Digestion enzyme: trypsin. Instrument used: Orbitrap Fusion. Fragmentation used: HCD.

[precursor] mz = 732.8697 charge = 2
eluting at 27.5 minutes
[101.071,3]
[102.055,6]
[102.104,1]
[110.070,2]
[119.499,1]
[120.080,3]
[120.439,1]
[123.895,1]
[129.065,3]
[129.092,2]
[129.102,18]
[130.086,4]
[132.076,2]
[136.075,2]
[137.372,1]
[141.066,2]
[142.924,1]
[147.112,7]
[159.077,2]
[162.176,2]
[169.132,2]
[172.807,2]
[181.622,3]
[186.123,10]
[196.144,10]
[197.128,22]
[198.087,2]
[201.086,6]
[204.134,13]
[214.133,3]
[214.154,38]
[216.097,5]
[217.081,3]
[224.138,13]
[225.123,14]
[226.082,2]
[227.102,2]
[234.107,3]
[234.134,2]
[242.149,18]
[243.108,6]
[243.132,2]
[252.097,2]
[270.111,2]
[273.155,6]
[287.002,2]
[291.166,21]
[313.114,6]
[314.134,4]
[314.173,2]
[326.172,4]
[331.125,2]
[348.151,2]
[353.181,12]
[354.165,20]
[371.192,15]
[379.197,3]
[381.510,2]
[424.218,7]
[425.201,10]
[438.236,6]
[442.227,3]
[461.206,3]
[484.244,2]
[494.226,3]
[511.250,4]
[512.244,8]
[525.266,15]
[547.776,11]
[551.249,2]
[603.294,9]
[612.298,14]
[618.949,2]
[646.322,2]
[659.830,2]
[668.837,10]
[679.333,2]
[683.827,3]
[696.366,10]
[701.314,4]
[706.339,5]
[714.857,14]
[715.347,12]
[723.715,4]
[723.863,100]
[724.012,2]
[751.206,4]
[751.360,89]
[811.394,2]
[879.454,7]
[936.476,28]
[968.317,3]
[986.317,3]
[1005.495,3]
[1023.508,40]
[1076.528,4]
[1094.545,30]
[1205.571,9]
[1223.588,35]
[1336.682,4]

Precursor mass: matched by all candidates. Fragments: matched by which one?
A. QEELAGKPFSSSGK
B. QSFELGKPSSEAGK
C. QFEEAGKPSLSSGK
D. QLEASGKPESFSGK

Choice D, QLEASGKPESFSGK. Matches among the b and y ions: 7 for A, 6 for B, 6 for C and 18 for D.

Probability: 0.99
Explained peaks:
101.071: a(1)
102.055: imm E
120.080: imm F
129.102: y(1)-H2O
130.086: y(1)-NH3
141.066: int AS-H2O
147.112: y(1)
159.077: int AS
186.123: y(2)-H2O
198.087: int ASG-H2O
201.086: int EA
204.134: y(2)
214.154: a(2)
216.097: int ASG
217.081: int ES
224.138: b(2)-H2O
225.123: b(2)-NH3
227.102: int PE
242.149: b(2)
243.132: int LE
273.155: y(3)-H2O
291.166: y(3)
314.134: int PES
353.181: b(3)-H2O
354.165: b(3)-NH3
371.192: b(3)
424.218: b(4)-H2O
425.201: b(4)-NH3
438.236: y(4)
442.227: b(4)
461.206: int PESF
511.250: b(5)-H2O
525.266: y(5)
547.776: y(11) 2+
603.294: y(12)-H2O 2+
612.298: y(12) 2+
668.837: y(13) 2+
696.366: b(7)-H2O
723.863: precursor-H2O 2+
751.360: y(7)
879.454: y(8)
936.476: y(9)
1005.495: y(10)-H2O
1023.508: y(10)
1076.528: y(11)-H2O
1094.545: y(11)
1205.571: y(12)-H2O
1223.588: y(12)
1336.682: y(13)